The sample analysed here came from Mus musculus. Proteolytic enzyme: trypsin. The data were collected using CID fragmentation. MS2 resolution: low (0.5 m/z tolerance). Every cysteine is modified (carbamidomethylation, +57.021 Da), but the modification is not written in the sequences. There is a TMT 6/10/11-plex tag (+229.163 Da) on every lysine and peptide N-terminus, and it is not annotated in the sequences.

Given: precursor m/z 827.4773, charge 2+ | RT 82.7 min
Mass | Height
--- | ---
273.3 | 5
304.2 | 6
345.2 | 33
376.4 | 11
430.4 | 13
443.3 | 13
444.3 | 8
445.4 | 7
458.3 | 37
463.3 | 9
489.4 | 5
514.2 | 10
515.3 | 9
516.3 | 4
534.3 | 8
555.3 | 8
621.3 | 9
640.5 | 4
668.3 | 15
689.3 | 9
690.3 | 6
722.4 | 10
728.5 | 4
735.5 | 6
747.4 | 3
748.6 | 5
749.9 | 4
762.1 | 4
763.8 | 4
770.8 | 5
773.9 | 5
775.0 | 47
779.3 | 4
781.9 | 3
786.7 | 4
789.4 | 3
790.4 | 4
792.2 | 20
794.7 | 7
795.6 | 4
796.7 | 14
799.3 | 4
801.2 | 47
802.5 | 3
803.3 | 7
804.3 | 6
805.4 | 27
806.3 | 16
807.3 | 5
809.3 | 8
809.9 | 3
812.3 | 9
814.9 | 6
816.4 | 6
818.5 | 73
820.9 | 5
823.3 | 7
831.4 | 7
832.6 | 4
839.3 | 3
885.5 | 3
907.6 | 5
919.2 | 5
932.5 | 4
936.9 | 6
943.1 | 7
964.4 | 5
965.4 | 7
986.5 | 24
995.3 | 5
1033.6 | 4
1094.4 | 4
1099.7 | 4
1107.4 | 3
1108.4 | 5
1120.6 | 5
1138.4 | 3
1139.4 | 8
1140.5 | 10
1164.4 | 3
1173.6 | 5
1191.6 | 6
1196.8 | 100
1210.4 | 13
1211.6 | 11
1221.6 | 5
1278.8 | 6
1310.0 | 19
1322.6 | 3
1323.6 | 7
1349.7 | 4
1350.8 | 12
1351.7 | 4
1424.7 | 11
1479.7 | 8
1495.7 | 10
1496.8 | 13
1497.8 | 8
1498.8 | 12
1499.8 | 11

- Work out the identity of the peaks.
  {"b1": 345.2, "y1": 376.4, "a2": 430.4, "b2": 458.3, "y2": 463.3, "y3": 534.3, "b3": 555.3, "y4": 621.3, "a4": 640.5, "b4": 668.3, "y5": 722.4, "y6-H2O": 805.4, "y6-H2O M+1": 806.3, "precursor-H2O^2": 818.5, "b5": 831.4, "b5 M+1": 832.6, "b6": 932.5, "y7": 986.5, "b7": 1033.6, "y8": 1099.7, "b8": 1120.6, "b9-H2O": 1173.6, "b9": 1191.6, "y9": 1196.8, "b10": 1278.8, "y10": 1310.0}

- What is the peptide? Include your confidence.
  DLPIYTTSASK, probability 0.99

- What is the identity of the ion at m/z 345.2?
  m/z 345.2 is labelled b1, which refers to the first residue (D), charge 1+.